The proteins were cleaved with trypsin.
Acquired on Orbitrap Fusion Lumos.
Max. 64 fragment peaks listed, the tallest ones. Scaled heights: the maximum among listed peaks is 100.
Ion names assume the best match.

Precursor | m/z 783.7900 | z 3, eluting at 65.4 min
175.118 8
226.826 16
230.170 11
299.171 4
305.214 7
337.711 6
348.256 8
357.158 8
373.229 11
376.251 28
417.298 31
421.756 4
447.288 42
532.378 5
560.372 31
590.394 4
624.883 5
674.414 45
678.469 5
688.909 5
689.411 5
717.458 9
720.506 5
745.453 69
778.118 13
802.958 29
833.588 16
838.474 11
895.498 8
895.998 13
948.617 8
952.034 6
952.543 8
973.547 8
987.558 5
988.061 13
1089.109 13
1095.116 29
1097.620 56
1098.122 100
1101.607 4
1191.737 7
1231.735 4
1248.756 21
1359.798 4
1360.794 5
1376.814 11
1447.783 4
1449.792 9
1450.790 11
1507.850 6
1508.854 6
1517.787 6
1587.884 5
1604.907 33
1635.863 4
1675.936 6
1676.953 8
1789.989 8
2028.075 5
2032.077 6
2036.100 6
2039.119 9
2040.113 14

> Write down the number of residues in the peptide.
A total of 17 residues.

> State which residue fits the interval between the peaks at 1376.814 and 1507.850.
Gap of 131.036 observed, consistent with residue mass 131.040 for methionine (M).

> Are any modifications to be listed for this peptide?
Yes; a TMTpro tag on the N-terminus and a TMTpro tag on K16.

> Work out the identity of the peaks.
- y1+, 175.118
- y3+, 720.506
- y4+, 833.588
- y4++, 417.298
- y5+, 948.617
- y8+, 1191.737
- y9+, 1248.756
- y9++, 624.883
- y10+, 1376.814
- y10++, 688.909
- y11+, 1507.850
- y12+, 1604.907
- y12++, 802.958
- y13+, 1675.936
- y13++, 838.474
- y14+, 1789.989
- y14++, 895.498
- y15++, 952.034
- y16++, 987.558
- b1+, 376.251
- b2+, 447.288
- b3+, 560.372
- b4+, 674.414
- b5+, 745.453
- b7+, 973.547
- b8+, 1101.607
- y2-NH3+, 590.394
- y9-NH3+, 1231.735
- y10-NH3+, 1359.798
- y12-NH3+, 1587.884
- a1+, 348.256
- a3+, 532.378
- a5+, 717.458
- prec-NH3+++, 778.118
- int. AIN, 299.171
- int. PMQ, 357.158
- intact tag, 305.214
- y10++ isotope, 689.411
- y14++ isotope, 895.998
- y15++ isotope, 952.543
- y10-NH3+ isotope, 1360.794
- y11+ isotope, 1508.854
- y13+ isotope, 1676.953

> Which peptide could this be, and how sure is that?
[+304.2071]-AAINAPMQGTAADIIK[+304.2071]R (99%)

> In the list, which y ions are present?
y1, y3, y4, y5, y8, y9, y10, y11, y12, y13, y14, y15 and y16.